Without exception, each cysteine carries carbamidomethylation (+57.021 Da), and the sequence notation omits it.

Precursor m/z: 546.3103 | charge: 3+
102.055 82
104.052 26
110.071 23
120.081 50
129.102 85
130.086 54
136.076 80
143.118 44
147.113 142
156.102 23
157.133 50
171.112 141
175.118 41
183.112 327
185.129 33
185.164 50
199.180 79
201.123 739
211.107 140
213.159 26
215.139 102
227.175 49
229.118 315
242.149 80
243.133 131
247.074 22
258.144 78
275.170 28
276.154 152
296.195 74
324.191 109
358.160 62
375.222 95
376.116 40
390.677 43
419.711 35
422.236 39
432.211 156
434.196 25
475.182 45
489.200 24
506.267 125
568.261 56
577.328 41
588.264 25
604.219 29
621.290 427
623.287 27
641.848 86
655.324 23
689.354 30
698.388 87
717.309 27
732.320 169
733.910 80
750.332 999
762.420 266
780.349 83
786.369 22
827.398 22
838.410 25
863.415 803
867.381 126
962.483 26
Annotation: y(1) = 147.113, y(3) = 275.170, y(4) = 422.236, y(10)^2 = 577.328, y(11)^2 = 641.848, y(12)^2 = 698.388, y(13)^2 = 733.910, y(14)^2 = 762.420, b(2) = 171.112, b(3) = 242.149, y(1)-H2O = 129.102, y(1)-NH3 = 130.086, y(2)-NH3 = 201.123, y(3)-NH3 = 258.144, a(2) = 143.118, Imm-E = 102.055, Imm-H = 110.071, Imm-F = 120.081
Best match: LGAIEVRPIHEFGAK - 99%
Elemental formula: C75H121N21O20
Precursor error: -0.4 ppm
Matched intensity: 28%
Backbone bonds with an ion: 8 of 14
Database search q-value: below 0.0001
Measured neutral mass: 1635.909 Da

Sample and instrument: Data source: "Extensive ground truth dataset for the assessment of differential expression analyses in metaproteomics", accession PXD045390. Proteolytic enzyme: trypsin. Fragmentation by HCD; spectra measured on Orbitrap Exploris 480.